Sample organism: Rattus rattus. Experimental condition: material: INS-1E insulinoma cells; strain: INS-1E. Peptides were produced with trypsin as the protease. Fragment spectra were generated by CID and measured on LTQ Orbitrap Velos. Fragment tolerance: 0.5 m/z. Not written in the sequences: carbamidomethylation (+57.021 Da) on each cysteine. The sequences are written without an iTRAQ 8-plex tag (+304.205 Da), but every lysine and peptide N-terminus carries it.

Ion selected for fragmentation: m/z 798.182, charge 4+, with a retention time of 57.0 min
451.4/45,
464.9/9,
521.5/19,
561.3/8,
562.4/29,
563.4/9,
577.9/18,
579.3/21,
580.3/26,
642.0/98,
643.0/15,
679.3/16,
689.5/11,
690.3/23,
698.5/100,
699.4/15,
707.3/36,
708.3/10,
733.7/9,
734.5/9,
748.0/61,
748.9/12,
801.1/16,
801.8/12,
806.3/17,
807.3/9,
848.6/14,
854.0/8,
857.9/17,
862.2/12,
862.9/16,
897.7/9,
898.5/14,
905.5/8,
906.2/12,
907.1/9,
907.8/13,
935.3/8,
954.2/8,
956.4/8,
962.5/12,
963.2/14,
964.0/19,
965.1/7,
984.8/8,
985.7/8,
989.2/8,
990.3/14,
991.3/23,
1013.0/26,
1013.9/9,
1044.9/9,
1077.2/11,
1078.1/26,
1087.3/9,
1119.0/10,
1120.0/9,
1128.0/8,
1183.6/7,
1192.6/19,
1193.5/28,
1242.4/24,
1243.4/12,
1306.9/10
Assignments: 451.4 y1, 464.9 b5++, 521.5 b6++, 561.3 y2-H2O, 577.9 b7++, 579.3 y2, 642.0 b8++, 690.3 y3-NH3 or y9++, 698.5 b9++, 707.3 y3, 708.3 y3 isotope, 748.0 b10++, 806.3 y4, 807.3 y4 isotope, 848.6 y12++, 906.2 b13++, 935.3 y5, 1013.0 b15++, 1128.0 b17++, 1183.6 b18-H2O++, 1192.6 b18++, 1242.4 b19++
Proposed sequence: LHEDELLQLVTQSDVETEVQQK [99%]
Modifications: only the fixed ones; Matched intensity: 52%; Cleavages seen: 13 of 21